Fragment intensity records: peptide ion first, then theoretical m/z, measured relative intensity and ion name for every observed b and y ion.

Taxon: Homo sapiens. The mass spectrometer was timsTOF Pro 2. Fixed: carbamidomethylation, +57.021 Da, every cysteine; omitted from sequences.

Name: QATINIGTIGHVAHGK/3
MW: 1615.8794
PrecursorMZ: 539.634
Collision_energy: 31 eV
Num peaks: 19
341.193 55 y3
409.735 68 y8^2
412.230 72 y4
488.770 50 y10^2
511.299 32 y5
528.278 89 b5
545.312 56 y11^2
602.333 83 y12^2
603.336 41 b12^2
658.875 100 y13^2
698.383 62 b7
705.379 37 y7
707.383 33 b14^2
709.399 43 y14^2
735.894 67 b15^2
818.463 41 y8
919.511 73 y9
976.532 21 y10
1089.616 53 y11

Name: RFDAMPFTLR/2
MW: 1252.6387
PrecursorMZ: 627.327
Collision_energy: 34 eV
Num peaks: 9
419.204 100 b3
490.241 71 b4
621.281 64 b5
633.372 88 y5
764.412 93 y6
835.449 62 y7
966.450 17 b8
1079.534 70 b9
1097.545 77 y9

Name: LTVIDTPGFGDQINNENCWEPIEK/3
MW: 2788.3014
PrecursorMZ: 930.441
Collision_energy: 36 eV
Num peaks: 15
314.207 77 b3
427.292 72 b4
542.318 100 b5
643.366 94 b6
837.383 91 y13^2
944.509 7 b9
1001.530 66 b10
1025.452 35 y17^2
1073.979 81 y18^2
1075.488 67 y8
1124.502 95 y19^2
1182.016 60 y20^2
1238.558 79 y21^2
1288.092 62 y22^2
1673.759 53 y13

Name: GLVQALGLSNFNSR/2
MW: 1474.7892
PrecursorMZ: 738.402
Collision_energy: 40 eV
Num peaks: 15
270.181 30 b3
376.194 51 y3
398.240 47 b4
469.277 51 b5
582.361 41 b6
637.305 38 y5
724.337 70 y6
752.466 42 b8
837.421 29 y7
839.499 44 b9
894.443 100 y8
1007.527 50 y9
1078.564 77 y10
1100.610 46 b11
1206.623 20 y11

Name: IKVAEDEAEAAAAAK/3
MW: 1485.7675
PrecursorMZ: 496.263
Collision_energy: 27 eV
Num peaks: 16
218.150 33 y2
251.653 24 y6^2
289.187 26 y3
360.224 31 y4
393.206 41 b7^2
412.292 3 b4
431.261 33 y5
502.298 100 y6
541.334 54 b5
631.341 40 y7
656.361 30 b6
702.378 17 y8
785.404 40 b7
856.441 20 b8
946.448 4 y10
985.484 27 b9

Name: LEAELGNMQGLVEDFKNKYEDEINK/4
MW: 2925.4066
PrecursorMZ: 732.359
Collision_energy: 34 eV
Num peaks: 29
243.134 100 b2
314.171 42 b3
374.240 25 y3
443.214 67 b4
503.282 47 y4
519.759 72 y8^2
556.298 56 b5
576.780 94 y9^2
613.319 54 b6
618.309 20 y5
640.828 36 y10^2
714.362 45 y11^2
727.362 43 b7
747.352 31 y6
771.875 34 y12^2
836.397 78 y13^2
858.403 49 b8
885.931 52 y14^2
887.938 49 b16^2
910.415 49 y7
970.984 61 y16^2
1035.013 48 y17^2
1043.483 30 b10
1100.533 50 y18^2
1156.567 29 b11
1157.555 11 y19^2
1186.065 42 y20^2
1242.607 56 y21^2
1307.129 76 y22^2

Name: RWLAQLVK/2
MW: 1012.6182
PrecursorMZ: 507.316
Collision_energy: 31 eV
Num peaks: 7
246.181 52 y2
456.272 83 b3
527.309 53 b4
655.367 100 b5
768.452 61 b6
857.524 44 y7
867.520 31 b7

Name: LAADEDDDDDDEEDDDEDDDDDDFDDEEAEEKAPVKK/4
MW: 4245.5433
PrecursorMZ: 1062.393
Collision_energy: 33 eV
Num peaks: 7
817.899 89 y14^2
960.343 100 b9
1075.370 41 b10
1285.015 80 y22^2
1319.439 79 b12
1448.482 55 b13
1464.563 95 y25^2

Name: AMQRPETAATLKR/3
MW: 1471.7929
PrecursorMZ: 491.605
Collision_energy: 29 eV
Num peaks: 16
294.695 57 y5^2
303.214 59 y2
416.298 67 y3
443.216 85 b8^2
487.245 100 b4
517.346 33 y4
571.836 83 y10^2
588.383 52 y5
635.865 79 y11^2
659.420 54 y6
701.385 68 y12^2
713.340 67 b6
760.468 26 y7
814.388 40 b7
885.425 47 b8
1057.510 34 b10

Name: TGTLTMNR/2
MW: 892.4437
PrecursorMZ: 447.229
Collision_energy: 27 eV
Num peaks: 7
260.124 91 b3
289.162 100 y2
521.250 69 y4
605.296 21 b6
634.334 61 y5
735.382 80 y6
792.403 41 y7

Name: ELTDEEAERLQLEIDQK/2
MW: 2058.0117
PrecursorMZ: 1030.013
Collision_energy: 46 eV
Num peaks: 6
632.325 76 y5
873.468 70 y7
986.552 93 y8
1314.617 56 b11
1427.701 85 b12
1556.744 100 b13